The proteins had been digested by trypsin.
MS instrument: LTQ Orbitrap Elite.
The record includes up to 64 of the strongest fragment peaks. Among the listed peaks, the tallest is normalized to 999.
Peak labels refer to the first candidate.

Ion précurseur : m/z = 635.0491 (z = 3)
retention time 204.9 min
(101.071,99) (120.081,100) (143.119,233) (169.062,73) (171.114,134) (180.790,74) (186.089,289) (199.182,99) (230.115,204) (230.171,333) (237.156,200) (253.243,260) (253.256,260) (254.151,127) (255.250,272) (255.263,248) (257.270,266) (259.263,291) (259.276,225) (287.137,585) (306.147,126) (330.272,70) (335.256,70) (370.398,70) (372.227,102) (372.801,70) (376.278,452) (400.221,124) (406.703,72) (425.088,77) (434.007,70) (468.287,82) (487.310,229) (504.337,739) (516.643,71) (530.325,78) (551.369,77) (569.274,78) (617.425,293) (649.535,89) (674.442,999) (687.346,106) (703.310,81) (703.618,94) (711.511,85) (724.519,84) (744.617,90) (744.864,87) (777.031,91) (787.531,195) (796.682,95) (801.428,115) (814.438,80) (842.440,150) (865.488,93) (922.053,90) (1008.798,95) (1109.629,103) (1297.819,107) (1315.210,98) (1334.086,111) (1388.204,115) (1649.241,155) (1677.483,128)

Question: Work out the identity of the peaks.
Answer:
  101.071 Q immonium
  120.081 F immonium
  230.115 b2+
  230.171 whole tag
  287.137 b3+
  306.147 FGT internal
  372.227 a4+
  376.278 y1+
  400.221 b4+
  487.310 y2-NH3+
  504.337 y2+
  617.425 y3+
  674.442 y4+
  687.346 b7-H2O+
  787.531 y5+

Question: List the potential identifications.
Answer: TQGIFGTIGQLLGLQK(+229.16) (99%)

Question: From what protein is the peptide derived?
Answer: Cytochrome b-c1 complex subunit 7 (MGAL_10B088253, A0A8B6FTK6), residues 163 to 178.

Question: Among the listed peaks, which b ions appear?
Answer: b2, b3 and b4.

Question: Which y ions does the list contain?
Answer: y1, y2, y3, y4 and y5.